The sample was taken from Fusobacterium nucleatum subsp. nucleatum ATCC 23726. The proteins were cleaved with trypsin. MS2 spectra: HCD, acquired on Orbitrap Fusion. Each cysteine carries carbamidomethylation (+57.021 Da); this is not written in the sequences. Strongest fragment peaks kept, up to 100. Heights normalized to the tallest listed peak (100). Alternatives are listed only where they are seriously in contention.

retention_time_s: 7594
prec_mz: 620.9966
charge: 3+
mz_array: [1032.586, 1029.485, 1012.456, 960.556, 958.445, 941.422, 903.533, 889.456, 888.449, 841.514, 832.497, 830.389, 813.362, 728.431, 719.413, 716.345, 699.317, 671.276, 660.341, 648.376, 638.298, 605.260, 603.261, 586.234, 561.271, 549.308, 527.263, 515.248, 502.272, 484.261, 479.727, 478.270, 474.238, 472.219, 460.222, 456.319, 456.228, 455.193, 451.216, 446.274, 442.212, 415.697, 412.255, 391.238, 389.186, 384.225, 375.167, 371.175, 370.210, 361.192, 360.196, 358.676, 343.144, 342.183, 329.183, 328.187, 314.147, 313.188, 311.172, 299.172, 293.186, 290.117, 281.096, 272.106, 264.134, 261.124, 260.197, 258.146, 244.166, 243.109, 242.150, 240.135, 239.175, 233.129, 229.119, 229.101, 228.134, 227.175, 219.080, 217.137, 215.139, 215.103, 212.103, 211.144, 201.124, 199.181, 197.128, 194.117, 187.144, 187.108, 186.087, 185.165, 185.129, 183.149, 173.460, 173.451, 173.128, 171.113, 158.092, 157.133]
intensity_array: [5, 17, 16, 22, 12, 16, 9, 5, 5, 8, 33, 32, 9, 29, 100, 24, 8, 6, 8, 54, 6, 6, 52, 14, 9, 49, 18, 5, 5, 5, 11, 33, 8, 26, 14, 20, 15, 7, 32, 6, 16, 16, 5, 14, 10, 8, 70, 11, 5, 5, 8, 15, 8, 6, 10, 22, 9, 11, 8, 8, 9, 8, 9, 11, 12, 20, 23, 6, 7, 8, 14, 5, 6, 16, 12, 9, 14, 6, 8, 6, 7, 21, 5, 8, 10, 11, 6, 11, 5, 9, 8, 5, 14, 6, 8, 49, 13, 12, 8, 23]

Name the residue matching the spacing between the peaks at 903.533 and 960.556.
Difference 57.023, in line with glycine (G) (residue mass 57.021).

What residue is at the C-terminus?
Lysine, symbol K.

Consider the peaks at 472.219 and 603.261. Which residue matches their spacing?
Subtraction gives 131.042, which matches the residue mass of methionine (M) (131.040).

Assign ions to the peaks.
260.197 y2, 391.238 y3, 478.270 y4, 549.308 y5, 648.376 y6, 719.413 y7, 832.497 y8, 903.533 y9, 960.556 y10, 261.124 b2, 375.167 b3, 472.219 b4, 603.261 b5, 716.345 b6, 830.389 b7, 958.445 b9, 1029.485 b10, 455.193 b4-NH3, 586.234 b5-NH3, 699.317 b6-NH3, 813.362 b7-NH3, 941.422 b9-NH3, 1012.456 b10-NH3, 233.129 a2, 157.133 internal AI-CO, 158.092 internal NA-CO, 171.113 internal AV, 185.129 internal AI, 186.087 internal NA, 212.103 internal NP, 219.080 internal SM, 228.134 internal IN, 229.101 internal PM, 240.135 internal VAS-H2O, 242.150 internal GAI, 243.109 internal NAG, 258.146 internal VAS, 272.106 internal ASM-H2O, 290.117 internal ASM, 299.172 internal INA, 313.188 internal AGAI, 314.147 internal NAGA, 329.183 internal AVAS, 342.183 internal PMI, 343.144 internal NPM, 389.186 internal VASM, 456.228 internal NPMI, 527.263 internal PMINA

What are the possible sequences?
PYNPMINAGAIAVASMIK
Chance of being right: 0.99

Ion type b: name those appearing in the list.
b2, b3, b4, b5, b6, b7, b9 and b10.

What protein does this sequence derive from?
Glutaminase (glsA, Q8RDV3), residues 107 to 124.